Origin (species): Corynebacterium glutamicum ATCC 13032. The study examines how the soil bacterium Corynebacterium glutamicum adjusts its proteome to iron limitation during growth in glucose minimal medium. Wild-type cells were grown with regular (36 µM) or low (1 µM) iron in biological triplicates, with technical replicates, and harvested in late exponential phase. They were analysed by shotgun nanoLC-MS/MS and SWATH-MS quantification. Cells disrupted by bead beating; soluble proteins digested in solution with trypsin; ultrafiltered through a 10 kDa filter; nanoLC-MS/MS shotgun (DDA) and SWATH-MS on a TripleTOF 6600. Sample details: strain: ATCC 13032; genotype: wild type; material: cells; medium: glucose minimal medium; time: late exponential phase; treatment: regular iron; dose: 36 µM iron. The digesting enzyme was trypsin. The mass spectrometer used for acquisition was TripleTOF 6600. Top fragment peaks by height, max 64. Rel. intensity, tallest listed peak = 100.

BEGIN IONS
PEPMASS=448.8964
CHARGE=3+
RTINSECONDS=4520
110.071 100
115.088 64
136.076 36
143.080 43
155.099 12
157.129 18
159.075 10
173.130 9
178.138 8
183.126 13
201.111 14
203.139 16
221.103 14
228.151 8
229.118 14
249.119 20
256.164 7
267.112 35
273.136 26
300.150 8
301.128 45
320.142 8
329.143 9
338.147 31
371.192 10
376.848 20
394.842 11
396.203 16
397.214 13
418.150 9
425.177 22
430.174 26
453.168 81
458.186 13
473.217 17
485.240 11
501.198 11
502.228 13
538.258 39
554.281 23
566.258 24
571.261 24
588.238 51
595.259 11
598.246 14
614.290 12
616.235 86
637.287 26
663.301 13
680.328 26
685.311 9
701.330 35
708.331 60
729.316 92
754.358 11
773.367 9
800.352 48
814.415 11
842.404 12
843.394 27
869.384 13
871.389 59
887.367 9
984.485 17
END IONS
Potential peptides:
- AAIDAEHYLASLA (confidence 99%)
Modified residues: none | Elemental formula: C60H93N15O20 | Error: -3.5 ppm | Matched intensity: 36% | Protein's organism: Corynebacterium glutamicum | Order not fixed by the main ion series: A5-E6, A10-S11, L12-A13
Fragment assignments: imm. H (110.071), a2 (115.088), imm. Y (136.076), b2 (143.080), y2 (203.139), b3 (256.164), internal-AEH (338.147), b4 (371.192), internal-DAEH (453.168), b6 (571.261), b7 (708.331), a8 (843.394), b8 (871.389), b9 (984.485)